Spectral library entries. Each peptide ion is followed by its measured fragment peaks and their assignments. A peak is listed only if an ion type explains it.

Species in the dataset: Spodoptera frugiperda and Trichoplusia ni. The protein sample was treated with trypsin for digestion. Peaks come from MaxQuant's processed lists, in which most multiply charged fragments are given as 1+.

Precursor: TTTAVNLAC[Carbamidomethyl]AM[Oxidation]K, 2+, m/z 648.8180
129.103	89	y1-H2O+
130.087	100	y1-NH3+
133.043	13	Imm-C(cam)
147.113	77	y1+
175.108	43	a2+
185.092	80	b2-H2O+
203.103	47	b2+
286.140	80	b3-H2O+
294.146	35	y2+
357.178	49	b4-H2O+
365.184	30	y3+
461.217	38	y4-CH4SO+
525.217	37	y4+
532.257	49	y5-CH4SO+
596.253	48	y5+
645.340	23	y6-CH4SO+
709.340	26	y6+
759.383	78	y7-CH4SO+
823.380	62	y7+
858.448	34	y8-CH4SO+
922.454	31	y8+
929.494	27	y9-CH4SO+
Chance of being right: 0.99